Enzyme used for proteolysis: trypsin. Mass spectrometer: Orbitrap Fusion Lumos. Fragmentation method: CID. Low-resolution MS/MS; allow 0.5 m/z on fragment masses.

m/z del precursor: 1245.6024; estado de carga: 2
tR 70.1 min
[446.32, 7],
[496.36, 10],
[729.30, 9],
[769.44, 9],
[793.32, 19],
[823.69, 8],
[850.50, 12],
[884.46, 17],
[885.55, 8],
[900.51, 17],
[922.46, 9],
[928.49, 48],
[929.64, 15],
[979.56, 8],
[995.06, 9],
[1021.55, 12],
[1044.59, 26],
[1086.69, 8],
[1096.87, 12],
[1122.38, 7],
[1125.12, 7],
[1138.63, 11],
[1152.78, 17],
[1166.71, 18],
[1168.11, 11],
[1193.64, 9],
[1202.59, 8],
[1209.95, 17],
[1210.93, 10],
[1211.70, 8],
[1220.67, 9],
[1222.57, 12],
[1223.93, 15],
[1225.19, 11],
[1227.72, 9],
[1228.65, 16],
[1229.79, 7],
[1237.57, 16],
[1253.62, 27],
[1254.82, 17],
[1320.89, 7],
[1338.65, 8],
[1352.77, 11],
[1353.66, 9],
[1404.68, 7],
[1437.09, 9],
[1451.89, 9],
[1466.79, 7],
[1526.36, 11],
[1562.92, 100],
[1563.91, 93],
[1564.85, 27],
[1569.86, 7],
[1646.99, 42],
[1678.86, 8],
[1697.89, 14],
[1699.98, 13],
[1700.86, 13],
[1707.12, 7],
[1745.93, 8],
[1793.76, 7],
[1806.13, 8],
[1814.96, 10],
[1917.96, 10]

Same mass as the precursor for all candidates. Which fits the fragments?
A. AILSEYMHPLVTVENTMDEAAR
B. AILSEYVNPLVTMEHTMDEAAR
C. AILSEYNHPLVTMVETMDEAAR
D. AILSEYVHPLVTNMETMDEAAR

C

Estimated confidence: 99%
Explained peaks:
ion	m/z
y4	446.32
b5-H2O	496.36
y7	793.32
y15++	850.50
a8	900.51
y8	922.46
b8	928.49
b8 isotope	929.64
y9	1021.55
y18-H2O++	1044.59
b10	1138.63
y10	1152.78
b11-NH3	1220.67
y11	1253.62
y11 isotope	1254.82
b12-H2O	1320.89
b12	1338.65
y12	1352.77
y12 isotope	1353.66
b13-H2O	1451.89
y14	1562.92
y14 isotope	1563.91
b15	1697.89
y15	1699.98
y15 isotope	1700.86